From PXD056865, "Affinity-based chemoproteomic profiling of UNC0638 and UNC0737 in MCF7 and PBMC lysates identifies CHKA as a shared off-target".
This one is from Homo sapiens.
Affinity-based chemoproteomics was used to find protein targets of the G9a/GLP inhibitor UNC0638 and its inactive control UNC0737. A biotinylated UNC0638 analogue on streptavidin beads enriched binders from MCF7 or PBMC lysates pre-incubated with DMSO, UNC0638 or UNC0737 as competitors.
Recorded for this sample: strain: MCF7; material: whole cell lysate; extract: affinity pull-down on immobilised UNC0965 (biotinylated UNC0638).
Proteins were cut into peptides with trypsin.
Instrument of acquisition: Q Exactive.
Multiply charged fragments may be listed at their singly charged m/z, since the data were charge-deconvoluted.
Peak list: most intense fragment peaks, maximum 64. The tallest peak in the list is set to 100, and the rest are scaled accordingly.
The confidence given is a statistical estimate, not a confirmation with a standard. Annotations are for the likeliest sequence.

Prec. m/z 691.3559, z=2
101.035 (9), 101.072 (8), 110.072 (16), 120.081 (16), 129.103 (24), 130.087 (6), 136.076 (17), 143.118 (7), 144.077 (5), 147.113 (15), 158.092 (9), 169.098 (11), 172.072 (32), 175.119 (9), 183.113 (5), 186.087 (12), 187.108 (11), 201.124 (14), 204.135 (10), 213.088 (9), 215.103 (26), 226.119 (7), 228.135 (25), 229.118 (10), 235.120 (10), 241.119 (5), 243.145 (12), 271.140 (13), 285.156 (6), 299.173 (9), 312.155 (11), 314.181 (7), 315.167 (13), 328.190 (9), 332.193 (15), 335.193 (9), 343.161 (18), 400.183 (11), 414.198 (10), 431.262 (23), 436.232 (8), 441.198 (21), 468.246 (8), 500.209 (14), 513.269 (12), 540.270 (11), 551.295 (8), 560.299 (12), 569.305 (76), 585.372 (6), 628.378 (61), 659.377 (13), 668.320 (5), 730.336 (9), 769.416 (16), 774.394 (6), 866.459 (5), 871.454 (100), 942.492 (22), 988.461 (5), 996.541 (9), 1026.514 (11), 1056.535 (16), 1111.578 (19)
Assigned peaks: y1 (147.113), y3 (335.193), y5 (569.305), y7 (769.416), y10 (996.541), y11 (1111.578), b1 (101.035), b2 (172.072), b3 (271.140), b6 (500.209), y1-H2O (129.103), y1-NH3 (130.087), y5-H2O (551.295), a2 (144.077), a3 (243.145), internal-GGL (228.135), internal-GGLS (315.167), internal-AVDG (343.161), immonium H (110.072)
Best match: [Carbamyl]-GAVDGGLSIPHSTK
Posterior probability: 90%
Modifications: carbamylation on the N-terminus
Calculated monoisotopic mass: 1380.6997 Da
Precursor error: -1.8 ppm
Bonds covered: 9 of 13
Species: Homo sapiens
Neutral mass: 1380.697 Da
Residues whose order the peaks leave open: S8-I9, P10-H11, S12-T13